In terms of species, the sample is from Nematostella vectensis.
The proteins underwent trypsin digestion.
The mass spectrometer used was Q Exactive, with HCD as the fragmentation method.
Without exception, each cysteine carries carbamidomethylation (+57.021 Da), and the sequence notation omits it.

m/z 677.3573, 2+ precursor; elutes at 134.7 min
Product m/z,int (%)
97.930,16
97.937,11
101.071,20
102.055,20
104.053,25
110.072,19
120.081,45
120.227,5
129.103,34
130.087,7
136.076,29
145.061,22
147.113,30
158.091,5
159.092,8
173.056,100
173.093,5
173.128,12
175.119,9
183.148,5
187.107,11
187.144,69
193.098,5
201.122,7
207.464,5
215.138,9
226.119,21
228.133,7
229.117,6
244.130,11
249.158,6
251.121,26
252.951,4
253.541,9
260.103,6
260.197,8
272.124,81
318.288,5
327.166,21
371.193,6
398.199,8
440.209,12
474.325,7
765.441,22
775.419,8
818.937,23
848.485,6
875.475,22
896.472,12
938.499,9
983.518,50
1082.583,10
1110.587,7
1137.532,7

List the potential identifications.
  (carb)-EVVSMYQTLIK	90%

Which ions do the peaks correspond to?
imm Q 101.071, imm E 102.055, imm M 104.053, y1-H2O 129.103, y1-NH3 130.087, imm Y 136.076, a1 145.061, y1 147.113, b1 173.056, internal VS 187.107, internal TL-CO 187.144, internal TL 215.138, a2 244.130, y2 260.197, b2 272.124, b3 371.193, b4-H2O 440.209, y4 474.325, y6 765.441, y8 983.518, y9 1082.583

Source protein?
26S proteasome non-ATPase regulatory subunit 8 (NEMVEDRAFT_v1g190193, A7SIL7), residues 8 to 18.